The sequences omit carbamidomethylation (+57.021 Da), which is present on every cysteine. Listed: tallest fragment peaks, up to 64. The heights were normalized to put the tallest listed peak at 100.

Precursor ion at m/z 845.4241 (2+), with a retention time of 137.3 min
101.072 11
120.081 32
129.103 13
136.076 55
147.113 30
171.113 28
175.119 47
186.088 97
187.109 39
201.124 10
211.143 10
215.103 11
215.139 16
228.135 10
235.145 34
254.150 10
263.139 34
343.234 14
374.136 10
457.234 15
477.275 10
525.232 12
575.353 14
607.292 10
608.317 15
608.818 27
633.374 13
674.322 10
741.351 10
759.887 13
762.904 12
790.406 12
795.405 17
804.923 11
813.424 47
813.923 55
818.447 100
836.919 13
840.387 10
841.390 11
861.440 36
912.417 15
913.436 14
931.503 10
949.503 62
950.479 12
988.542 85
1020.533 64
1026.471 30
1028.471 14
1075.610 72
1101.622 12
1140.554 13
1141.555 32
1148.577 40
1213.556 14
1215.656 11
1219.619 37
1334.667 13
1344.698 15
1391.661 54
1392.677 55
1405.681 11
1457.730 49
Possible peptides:
1. ANIGDAQAMGQRPITF, probability 99%
Mods: none | Monoisotopic mass: 1688.8304 Da | Share of listed intensity explained: 35% | Protein: Alanine aminotransferase 1 (GPT, P24298) | Position in protein: 66-81 | Protein's organism: Homo sapiens
Assignments:
| m/z | ion |
|---|---|
| 818.45 | y7 |
| 186.09 | b2 |
| 1020.53 | y9 |
| 949.50 | y8 |
| 1391.66 | y13 |
| 1148.58 | y10 |
| 1219.62 | y11 |
| 120.08 | F immonium |
| 1213.56 | b12 |
| 1334.67 | y12 |
| 836.92 | parent-NH3++ |
| 633.37 | y5 |
| 525.23 | b6-NH3 |
| 101.07 | Q immonium |
| 1405.68 | b14-H2O |
| 477.28 | y4 |
| 741.35 | b8 |
| 607.29 | b12++ |

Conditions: The sample originates from Homo sapiens. Sample details: method: Q Exactive, LC-MS/MS. Fragmentation was done with HCD.